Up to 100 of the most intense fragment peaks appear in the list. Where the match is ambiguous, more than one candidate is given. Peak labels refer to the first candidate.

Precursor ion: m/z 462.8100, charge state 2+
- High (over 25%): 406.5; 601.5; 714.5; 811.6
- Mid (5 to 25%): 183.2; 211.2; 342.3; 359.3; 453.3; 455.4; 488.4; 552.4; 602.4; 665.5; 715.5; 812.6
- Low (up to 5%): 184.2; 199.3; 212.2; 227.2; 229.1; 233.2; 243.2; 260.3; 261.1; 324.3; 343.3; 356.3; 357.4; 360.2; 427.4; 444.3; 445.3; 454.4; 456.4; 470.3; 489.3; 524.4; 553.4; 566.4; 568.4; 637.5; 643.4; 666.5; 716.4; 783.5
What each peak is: a2 183.2; b2 211.2; y2 260.3; b3 324.3; y3-NH3 342.3; y3 359.3; y3 M+1 360.2; y7++ 406.5; y4 488.4; y4 M+1 489.3; y5 601.5; y5 M+1 602.4; b6 665.5; b6 M+1 666.5; y6 714.5; y6 M+1 715.5; y7 811.6; y7 M+1 812.6
Hits:
#1 LPIIEVIK 0.99
Mods: none; Chemical formula: C45H81N9O11; Calculated monoisotopic mass: 923.6056 Da; Error: -0.1 ppm; Explained intensity: 82%; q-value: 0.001; Neutral mass: 923.605 Da

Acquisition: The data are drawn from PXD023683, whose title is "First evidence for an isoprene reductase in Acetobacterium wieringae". Recorded for this sample: organism: enrichment culture (Acetobacterium wieringae and Comamonas sp.); material: cells; medium: H2/bicarbonate minimal medium; treatment: isoprene; time: 10 days. Cleaved with trypsin. Spectra from Orbitrap Fusion Lumos, fragmentation method HCD. Fragment masses are of low resolution, good to about 0.5 m/z.